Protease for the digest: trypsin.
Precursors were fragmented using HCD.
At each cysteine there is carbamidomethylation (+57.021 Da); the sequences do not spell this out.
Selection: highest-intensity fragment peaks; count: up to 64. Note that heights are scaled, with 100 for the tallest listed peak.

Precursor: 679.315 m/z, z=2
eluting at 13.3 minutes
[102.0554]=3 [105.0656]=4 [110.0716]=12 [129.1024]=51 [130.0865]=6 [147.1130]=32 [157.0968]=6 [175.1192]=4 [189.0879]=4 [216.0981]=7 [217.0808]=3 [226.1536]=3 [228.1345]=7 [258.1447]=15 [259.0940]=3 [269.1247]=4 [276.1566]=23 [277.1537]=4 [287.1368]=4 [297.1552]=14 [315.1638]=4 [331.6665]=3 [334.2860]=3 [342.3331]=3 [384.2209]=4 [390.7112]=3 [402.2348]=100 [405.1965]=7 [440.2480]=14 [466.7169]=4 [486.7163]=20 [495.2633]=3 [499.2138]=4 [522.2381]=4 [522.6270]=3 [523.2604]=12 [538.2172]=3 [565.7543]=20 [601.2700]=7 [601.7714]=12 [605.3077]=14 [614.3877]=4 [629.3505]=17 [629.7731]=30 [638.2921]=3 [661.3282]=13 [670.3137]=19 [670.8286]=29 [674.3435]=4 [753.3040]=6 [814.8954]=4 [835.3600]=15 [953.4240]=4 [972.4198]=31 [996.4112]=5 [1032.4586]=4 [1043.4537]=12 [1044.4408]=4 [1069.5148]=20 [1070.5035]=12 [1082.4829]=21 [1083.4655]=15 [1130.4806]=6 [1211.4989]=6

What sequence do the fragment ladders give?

Precursor: m/z 679.315; charge: 2+; neutral mass: 1356.615 Da.

y series, C-terminal residue first, counted from water plus a proton (19.018):
y1 147.1130: +128.0952 = K
y2 276.1566: +129.0436 = E
y3 405.1965: +129.0399 = E
y5 605.3077: +200.1112 = a gap (could be L/I + S, or T + V, in either order)
y7 835.3600: +230.0523 = maybe D + D
y8 972.4198: +137.0598 = H
y9 1043.4537: +71.0339 = A
y10 1130.4806: +87.0269 = S
The last y ion falls 227.14 short of MH+, which corresponds to a gap (could be A + R, or L/I + N, or Q + V, in either order)

b ions, from the N-terminus, starting at a proton (1.007):
b(n) 157.0968: +156.0895 = a gap (could be R, or G + V, in either order)
b(n) 228.1345: +71.0377 = A
b(n) 315.1638: +87.0293 = S
b(n) 523.2604: +208.0966 = a gap (could be A + H, in either order)
b(n) 638.2921: +115.0317 = D
b(n) 753.3040: +115.0119 = D
b(n) 953.4240: +200.1200 = a gap (could be L/I + S, or T + V, in either order)
b(n) 1082.4829: +129.0589 = E
From the last b ion to the whole peptide (MH+, less water): 257.13 = a gap (could be A + W, or E + K, or R + T, in either order)

The steps fix {156.0895}ASAHDD{200.1200}EEK, where a mass stands for residues that they leave open.

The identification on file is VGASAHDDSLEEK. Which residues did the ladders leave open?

- VG: calculated 156.090, observed 156.0895
- SL: calculated 200.116, observed 200.1200
The whole peptide comes to 1356.616 Da, against 1356.615 measured.

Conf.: 0.99
Fragment assignments:
E immonium 102.0554
H immonium 110.0716
a2 129.1024
y1-17 130.0865
y1 147.1130
b2 157.0968
internal GAS 216.0981
b3 228.1345
y2-18 258.1447
internal EE 259.0940
y2 276.1566
b4-18 297.1552
b4 315.1638
y3 405.1965
y8^2 486.7163
a6 495.2633
y9^2 522.2381
b6 523.2604
y10^2 565.7543
y11^2 601.2700
y5 605.3077
y12^2 629.7731
b7 638.2921
p-18^2 670.3137
b8 753.3040
y7 835.3600
b10 953.4240
y8 972.4198
y9 1043.4537
b11 1082.4829
y10 1130.4806
b12 1211.4989